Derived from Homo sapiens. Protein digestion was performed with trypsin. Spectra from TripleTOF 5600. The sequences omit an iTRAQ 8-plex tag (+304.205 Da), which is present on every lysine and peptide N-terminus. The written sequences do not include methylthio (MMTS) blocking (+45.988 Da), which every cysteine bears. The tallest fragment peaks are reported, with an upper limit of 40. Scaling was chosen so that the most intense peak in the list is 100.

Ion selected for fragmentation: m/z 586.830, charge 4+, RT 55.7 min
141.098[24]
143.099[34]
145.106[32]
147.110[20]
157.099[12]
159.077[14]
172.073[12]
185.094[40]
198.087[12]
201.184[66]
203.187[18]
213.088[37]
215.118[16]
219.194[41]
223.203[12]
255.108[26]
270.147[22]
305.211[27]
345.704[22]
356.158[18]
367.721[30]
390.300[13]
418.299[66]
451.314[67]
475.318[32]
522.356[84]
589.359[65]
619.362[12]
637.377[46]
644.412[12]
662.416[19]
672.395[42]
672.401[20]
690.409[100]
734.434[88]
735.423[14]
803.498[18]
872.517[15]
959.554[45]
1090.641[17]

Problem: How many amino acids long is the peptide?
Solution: It contains 18 residues.

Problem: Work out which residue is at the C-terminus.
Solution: Lysine, symbol K.

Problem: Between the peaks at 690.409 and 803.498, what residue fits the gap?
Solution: Subtraction gives 113.089, which matches the residue mass of leucine or isoleucine (L/I) (113.084).

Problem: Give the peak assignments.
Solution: y1 451.31, y2 522.36, y3 637.38, y4 734.43, y4^2 367.72, b1 418.30, b2 475.32, b3 589.36, b4 690.41, b5 803.50, b8 1090.64, b4-H2O 672.40, b6-H2O 872.52, b7-H2O 959.55, a1 390.30, a4 662.42, internal GT 159.08, internal GN 172.07, internal PD 213.09, tag ion 305.21

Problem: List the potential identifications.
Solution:
1. LGNTISSLFGGGTTPDAK [0.99]

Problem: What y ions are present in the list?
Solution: y1, y2, y3 and y4.

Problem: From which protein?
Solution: Hypoxia up-regulated protein 1 (HYOU1, Q9Y4L1), residues 577 to 594.